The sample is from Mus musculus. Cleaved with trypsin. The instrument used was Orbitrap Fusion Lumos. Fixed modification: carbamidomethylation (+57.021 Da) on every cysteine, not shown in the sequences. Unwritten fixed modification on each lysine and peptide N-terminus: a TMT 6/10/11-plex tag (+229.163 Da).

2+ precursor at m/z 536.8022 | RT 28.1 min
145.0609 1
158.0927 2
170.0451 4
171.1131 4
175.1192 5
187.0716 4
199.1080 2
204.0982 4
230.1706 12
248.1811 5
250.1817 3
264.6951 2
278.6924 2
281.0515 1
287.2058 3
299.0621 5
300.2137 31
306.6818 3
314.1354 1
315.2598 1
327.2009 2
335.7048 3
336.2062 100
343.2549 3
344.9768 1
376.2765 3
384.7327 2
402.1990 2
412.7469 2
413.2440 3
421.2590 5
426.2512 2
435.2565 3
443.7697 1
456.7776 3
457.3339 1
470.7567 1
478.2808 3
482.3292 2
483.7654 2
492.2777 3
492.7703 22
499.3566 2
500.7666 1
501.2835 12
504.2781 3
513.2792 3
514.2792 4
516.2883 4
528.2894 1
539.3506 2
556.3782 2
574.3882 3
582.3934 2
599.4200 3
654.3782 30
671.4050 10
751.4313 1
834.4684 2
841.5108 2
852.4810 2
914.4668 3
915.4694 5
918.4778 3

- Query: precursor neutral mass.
  1071.590 Da, obtained as 2 × (m/z − 1.00728).

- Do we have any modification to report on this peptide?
  Negative.

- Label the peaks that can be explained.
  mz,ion
204.0982,y2
402.1990,y4
343.2549,b1
499.3566,b2
556.3782,b3
671.4050,b4
336.2062,b4^2
384.7327,b5^2
435.2565,b6^2
492.2777,b7^2
187.0716,y2-NH3
482.3292,b2-NH3
539.3506,b3-NH3
654.3782,b4-NH3
327.2009,b4-H2O^2
751.4313,b5-NH3
852.4810,b6-NH3
426.2512,b6-H2O^2
483.7654,b7-NH3^2
315.2598,a1
528.2894,precursor-NH3^2
171.1131,int. PT-CO
199.1080,int. PT
314.1354,int. DPT
230.1706,intact tag

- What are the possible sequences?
  LRGDPTNA - very high

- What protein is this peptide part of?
  Hexokinase-1 (Hk1, P17710), residues 967 to 974.

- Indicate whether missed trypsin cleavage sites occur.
  1 found, after R2.

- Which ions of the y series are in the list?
  y2 and y4.